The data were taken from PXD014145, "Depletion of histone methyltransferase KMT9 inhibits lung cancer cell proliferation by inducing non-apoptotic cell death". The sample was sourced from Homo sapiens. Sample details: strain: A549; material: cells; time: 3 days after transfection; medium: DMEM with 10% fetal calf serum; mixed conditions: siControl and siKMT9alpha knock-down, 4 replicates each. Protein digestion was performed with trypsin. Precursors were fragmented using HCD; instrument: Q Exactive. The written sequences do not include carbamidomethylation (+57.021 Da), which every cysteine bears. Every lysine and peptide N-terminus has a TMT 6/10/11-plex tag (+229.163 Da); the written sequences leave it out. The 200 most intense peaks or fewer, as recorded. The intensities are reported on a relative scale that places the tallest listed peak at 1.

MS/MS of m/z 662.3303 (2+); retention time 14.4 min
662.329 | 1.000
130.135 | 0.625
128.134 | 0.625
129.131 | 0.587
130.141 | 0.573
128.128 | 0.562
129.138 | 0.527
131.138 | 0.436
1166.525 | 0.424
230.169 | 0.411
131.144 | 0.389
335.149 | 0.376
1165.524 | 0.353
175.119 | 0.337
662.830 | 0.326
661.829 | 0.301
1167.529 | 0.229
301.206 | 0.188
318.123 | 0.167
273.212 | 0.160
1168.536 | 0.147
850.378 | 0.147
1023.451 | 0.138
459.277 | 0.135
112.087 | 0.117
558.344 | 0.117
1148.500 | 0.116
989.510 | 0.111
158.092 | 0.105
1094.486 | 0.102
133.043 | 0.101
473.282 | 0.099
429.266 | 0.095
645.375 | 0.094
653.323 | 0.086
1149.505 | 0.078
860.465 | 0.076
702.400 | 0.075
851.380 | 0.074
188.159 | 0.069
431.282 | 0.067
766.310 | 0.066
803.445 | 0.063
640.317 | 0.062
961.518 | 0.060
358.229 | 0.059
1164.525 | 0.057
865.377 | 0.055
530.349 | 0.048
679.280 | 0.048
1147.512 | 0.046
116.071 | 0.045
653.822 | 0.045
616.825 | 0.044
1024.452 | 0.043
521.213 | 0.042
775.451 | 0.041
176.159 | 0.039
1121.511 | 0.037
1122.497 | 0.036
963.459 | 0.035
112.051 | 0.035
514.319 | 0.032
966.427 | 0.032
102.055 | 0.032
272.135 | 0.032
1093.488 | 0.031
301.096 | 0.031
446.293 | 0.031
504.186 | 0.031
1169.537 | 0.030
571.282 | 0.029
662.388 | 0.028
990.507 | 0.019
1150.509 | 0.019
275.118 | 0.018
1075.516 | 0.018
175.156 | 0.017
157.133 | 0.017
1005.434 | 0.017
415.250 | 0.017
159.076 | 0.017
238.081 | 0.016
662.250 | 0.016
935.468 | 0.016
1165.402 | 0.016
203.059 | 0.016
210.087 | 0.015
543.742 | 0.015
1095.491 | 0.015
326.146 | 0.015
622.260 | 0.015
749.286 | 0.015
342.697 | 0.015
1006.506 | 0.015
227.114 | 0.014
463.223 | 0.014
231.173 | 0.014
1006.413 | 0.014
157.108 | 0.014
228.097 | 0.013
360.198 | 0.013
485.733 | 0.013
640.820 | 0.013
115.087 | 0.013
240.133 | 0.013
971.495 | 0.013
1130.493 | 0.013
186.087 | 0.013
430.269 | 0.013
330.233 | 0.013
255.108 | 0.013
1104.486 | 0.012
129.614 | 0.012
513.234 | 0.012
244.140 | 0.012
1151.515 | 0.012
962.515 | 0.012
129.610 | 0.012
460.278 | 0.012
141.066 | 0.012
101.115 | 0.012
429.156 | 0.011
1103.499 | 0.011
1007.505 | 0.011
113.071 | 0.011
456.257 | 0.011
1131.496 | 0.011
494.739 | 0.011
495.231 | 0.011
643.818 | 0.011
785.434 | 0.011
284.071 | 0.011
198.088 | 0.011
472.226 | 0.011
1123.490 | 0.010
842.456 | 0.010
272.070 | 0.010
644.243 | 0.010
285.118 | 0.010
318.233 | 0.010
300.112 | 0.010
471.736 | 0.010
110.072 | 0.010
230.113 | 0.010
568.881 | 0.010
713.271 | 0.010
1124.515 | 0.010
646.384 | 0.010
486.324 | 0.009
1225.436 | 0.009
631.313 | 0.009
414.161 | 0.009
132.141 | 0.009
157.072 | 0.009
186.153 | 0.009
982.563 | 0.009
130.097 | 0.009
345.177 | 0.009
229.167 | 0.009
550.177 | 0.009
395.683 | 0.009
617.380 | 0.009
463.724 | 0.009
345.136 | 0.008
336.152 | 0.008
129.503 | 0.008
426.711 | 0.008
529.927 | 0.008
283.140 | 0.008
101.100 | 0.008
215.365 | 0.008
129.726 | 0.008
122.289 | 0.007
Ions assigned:
* 175.119 = y_1 +R
* 335.149 = y_2 +C
* 521.213 = y_4 +GE
* 622.260 = y_5 +T
* 679.280 = y_6 +G
* 766.310 = y_7 +S
* 865.377 = y_8 +V
* 966.427 = y_9 +T
* 1023.451 = y_10 +G
* 301.206 = b_1 +A
* 358.229 = b_2 +G
* 459.277 = b_3 +T
* 558.344 = b_4 +V
* 645.375 = b_5 +S
* 702.400 = b_6 +G
* 803.445 = b_7 +T
* 860.465 = b_8 +G
* 989.510 = b_9 +E
* 157.108 = y_1-18
* 158.092 = y_1-17
* 318.123 = y_2-17
* 504.186 = y_4-17
* 749.286 = y_7-17
* 1005.434 = y_10-18
* 785.434 = b_7-18
* 842.456 = b_8-18
* 971.495 = b_9-18
* 273.212 = a_1
* 330.233 = a_2
* 431.282 = a_3
* 530.349 = a_4
* 617.380 = a_5
* 775.451 = a_7
* 961.518 = a_9
* 653.323 = precursor-18^2
* 662.329 = precursor^2
* 141.066 = internal-GT-18
* 159.076 = internal-GT
* 345.177 = internal-GTVS
* 102.055 = E immonium
* 112.087 = R-17 immonium
* 133.043 = C(cam) immonium
* 230.169 = whole tag
* 128.128 = reporter
* 128.134 = reporter
* 129.131 = reporter
* 129.138 = reporter
* 130.135 = reporter
* 130.141 = reporter
* 131.138 = reporter
* 131.144 = reporter
* 132.141 = reporter isotope
* 231.173 = whole tag isotope
* 336.152 = y_2 isotope
* 460.278 = b_3 isotope
* 646.384 = b_5 isotope
* 653.822 = precursor-18^2 isotope
* 662.830 = precursor^2 isotope
* 962.515 = a_9 isotope
* 990.507 = b_9 isotope
* 1024.452 = y_10 isotope
Peptide call: AGTVSGTGECR, firm
Mods: only the fixed ones
Molecular formula: C49[13C]4H91N16[15N]O20S
Calculated mass: 1322.6452 Da
Intensity explained: 71%
Bond coverage: 10 of 10
Organism: Homo sapiens
Measured neutral mass: 1322.646 Da
Order taken from the database: none